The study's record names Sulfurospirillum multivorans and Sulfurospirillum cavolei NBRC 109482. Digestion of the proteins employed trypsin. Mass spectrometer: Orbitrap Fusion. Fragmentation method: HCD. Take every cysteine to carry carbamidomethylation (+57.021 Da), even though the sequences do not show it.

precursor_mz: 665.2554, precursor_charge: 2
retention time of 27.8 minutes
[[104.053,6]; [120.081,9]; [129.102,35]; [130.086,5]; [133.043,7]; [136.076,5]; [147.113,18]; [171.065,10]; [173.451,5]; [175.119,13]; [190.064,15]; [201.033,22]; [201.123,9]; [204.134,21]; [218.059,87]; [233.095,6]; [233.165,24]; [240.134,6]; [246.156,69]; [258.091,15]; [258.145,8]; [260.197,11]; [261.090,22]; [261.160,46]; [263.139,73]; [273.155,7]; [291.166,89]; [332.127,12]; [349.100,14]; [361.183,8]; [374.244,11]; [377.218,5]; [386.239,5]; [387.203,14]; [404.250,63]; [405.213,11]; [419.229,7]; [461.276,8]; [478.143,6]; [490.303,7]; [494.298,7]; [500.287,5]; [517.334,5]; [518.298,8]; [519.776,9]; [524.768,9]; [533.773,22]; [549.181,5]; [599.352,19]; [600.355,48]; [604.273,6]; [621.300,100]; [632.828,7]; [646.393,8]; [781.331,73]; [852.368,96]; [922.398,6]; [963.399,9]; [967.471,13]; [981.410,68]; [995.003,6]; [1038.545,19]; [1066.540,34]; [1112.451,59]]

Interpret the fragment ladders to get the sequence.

For precursor m/z 665.2554 and charge 2+: neutral mass 1328.496 Da.

The y series is read from the C-terminus and starts from water plus a proton (19.018):
y1 175.119: +156.101 = R
y2 246.156: +71.037 = A
y3 361.183: +115.027 = D
y5 621.300: +260.117 = a gap, perhaps L/I + M(+15.99), or P + Y
y6 781.331: +160.031 = C(+57.02)
y7 852.368: +71.037 = A
y8 981.410: +129.042 = E
y9 1112.451: +131.041 = M
The last y ion falls 217.05 short of MH+, which corresponds to a gap, perhaps C(+57.02) + G

b ions, from the N-terminus, starting at a proton (1.007):
b2 218.059: +217.052 = a gap, perhaps C(+57.02) + G
b3 349.100: +131.041 = M
b4 478.143: +129.043 = E
b5 549.181: +71.038 = A

So far the sequence reads <217.052>MEAC<260.117>DAR, with masses in place of the unread parts.

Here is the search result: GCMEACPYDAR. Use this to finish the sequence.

Gap 217.052 -> GC[+57.0215] (217.052)
Gap 260.117 -> PY (260.116)
Calculated mass 1328.495 Da; observed 1328.496 Da.

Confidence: 99%
Ions assigned:
  104.05 M immonium
  133.04 C(cam) immonium
  136.08 Y immonium
  175.12 y(1)
  190.06 a(2)
  218.06 b(2)
  233.10 int. ME-CO
  246.16 y(2)
  258.09 int. CP
  261.09 int. ME
  332.13 int. MEA
  349.10 b(3)
  361.18 y(3)
  478.14 b(4)
  549.18 b(5)
  604.27 y(5)-NH3
  621.30 y(5)
  781.33 y(6)
  852.37 y(7)
  963.40 y(8)-H2O
  981.41 y(8)
  1112.45 y(9)